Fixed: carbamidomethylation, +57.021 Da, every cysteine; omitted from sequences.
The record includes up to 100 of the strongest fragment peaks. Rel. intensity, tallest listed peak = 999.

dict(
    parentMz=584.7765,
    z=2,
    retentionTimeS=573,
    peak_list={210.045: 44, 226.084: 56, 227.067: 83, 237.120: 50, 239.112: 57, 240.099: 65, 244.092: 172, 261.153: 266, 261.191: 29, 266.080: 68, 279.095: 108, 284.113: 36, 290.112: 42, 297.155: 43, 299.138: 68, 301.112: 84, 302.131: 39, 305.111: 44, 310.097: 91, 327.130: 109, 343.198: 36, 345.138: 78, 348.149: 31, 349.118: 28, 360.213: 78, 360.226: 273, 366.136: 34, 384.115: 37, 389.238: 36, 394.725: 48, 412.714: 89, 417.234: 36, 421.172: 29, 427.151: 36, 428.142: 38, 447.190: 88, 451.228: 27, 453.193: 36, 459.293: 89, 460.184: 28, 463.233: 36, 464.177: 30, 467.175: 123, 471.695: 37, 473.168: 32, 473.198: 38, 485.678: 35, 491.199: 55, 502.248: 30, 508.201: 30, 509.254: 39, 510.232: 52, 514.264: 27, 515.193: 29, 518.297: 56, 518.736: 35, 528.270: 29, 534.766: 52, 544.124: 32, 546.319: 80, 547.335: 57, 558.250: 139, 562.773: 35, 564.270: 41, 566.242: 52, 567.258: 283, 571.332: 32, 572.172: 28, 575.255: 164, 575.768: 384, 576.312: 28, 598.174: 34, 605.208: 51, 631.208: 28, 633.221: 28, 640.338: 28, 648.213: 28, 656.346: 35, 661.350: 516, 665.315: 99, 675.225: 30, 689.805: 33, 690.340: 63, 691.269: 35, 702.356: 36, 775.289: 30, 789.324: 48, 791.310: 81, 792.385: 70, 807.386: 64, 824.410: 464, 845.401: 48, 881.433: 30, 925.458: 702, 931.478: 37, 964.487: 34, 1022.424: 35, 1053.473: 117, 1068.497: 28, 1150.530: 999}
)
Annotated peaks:
261.15,y2 +NK
360.23,y3 +V
459.29,y4 +V
546.32,y5 +S
661.35,y6 +D
824.41,y7 +Y
412.71,y7^2+
925.46,y8 +T
463.23,y8^2+
244.09,b2 +DQ
345.14,b3 +T
508.20,b4 +Y
1022.42,b9
343.20,y3-NH3
807.39,y7-NH3
226.08,b2-H2O
227.07,b2-NH3
327.13,b3-H2O
605.21,b5-H2O
791.31,b7-H2O
575.77,p-H2O^2+
279.10,int(YD)
302.13,int(DSV)
467.18,int(TYDS)
ID: DQTYDSVVNK, 99%
Calculated mass: 1167.5408 Da
Precursor error: -2.0 ppm
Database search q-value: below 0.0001
Protein match: Importin beta-like protein KAP120 (KAP120, Q02932)
Protein's organism: Saccharomyces cerevisiae
Residues the ladder does not order: D1-Q2

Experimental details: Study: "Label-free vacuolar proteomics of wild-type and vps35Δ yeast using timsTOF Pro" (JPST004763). Biological source: Saccharomyces cerevisiae. Sample conditions: strain: BY4741; material: isolated vacuoles; genotype: vps35 deletion; time: stationary phase. Peptides were generated by digestion with trypsin. Analysis was carried out on timsTOF Pro.